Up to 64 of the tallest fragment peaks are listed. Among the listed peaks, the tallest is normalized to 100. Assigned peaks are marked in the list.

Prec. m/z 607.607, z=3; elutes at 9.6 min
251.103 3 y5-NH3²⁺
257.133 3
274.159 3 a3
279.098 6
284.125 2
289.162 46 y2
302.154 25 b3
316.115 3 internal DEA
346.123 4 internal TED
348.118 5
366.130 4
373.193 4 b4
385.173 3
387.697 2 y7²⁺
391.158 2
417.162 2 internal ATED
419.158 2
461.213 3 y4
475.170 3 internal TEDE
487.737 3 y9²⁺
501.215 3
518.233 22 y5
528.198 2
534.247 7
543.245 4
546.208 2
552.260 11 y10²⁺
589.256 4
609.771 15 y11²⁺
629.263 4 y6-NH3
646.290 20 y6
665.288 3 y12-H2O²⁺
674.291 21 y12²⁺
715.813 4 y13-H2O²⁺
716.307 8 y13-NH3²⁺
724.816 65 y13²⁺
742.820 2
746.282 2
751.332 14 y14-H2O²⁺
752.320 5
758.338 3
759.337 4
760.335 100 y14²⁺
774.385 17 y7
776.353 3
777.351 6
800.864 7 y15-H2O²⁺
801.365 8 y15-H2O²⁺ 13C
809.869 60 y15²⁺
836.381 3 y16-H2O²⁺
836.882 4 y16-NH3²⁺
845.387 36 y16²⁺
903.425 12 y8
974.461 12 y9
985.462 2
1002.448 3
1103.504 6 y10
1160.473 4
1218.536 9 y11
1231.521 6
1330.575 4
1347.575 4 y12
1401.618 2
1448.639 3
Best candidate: MAVATEDEAEKQGGDNR, probability 99%
Modified residues: none | Formula: C71H117N23O31S | Calculated mass: 1819.8007 Da | Intensity explained: 85% | Protein: CRISPR-associated protein, Csd3 family (csd3, Q1CWU3) | Location: 169-185 | Observed mass: 1819.799 Da | Residues whose order the peaks leave open: G14-D15, N16-R17

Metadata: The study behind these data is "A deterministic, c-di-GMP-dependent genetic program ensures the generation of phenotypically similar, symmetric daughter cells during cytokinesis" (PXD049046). In terms of species, the sample is from Myxococcus xanthus. Sample conditions: material: cells; treatment: biotin 100 µM and cephalexin 35 µg/ml; time: 4 h; medium: 1% CTT liquid medium; extract: streptavidin enrichment of biotinylated proteins, on-bead tryptic digest. The peptides result from digestion with trypsin. Setup: Orbitrap Exploris 480, HCD.